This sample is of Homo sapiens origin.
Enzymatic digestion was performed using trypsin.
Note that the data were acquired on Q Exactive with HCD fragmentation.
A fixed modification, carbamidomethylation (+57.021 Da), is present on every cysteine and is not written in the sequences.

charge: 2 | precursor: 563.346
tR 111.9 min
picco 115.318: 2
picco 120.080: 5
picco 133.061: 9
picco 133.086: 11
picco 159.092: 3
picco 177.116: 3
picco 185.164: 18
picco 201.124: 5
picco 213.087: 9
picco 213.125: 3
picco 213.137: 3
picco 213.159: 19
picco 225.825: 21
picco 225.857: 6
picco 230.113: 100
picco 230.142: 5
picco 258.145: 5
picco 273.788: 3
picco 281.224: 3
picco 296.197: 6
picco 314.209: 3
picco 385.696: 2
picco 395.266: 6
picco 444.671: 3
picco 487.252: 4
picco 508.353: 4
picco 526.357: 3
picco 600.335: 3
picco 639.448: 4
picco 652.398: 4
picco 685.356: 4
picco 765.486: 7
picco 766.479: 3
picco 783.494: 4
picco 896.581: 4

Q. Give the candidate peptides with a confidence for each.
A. LVLSLLSGLPN (99%)

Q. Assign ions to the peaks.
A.
ion	m/z
y2	230.113
b2	213.159
a2	185.164
y2-NH3	213.087
y1	133.061
b8-H2O	765.486
LSL-H2O internal	296.197
b4-H2O	395.266
LSG internal	258.145
LS internal	201.124
b9	896.581
b6	639.448
b8	783.494
y5	487.252
b5-H2O	508.353
b5	526.357
y6	600.335
LSL internal	314.209

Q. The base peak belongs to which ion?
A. m/z 230.113 is due to y2, that is, the last 2 residues (PN), charge 1+.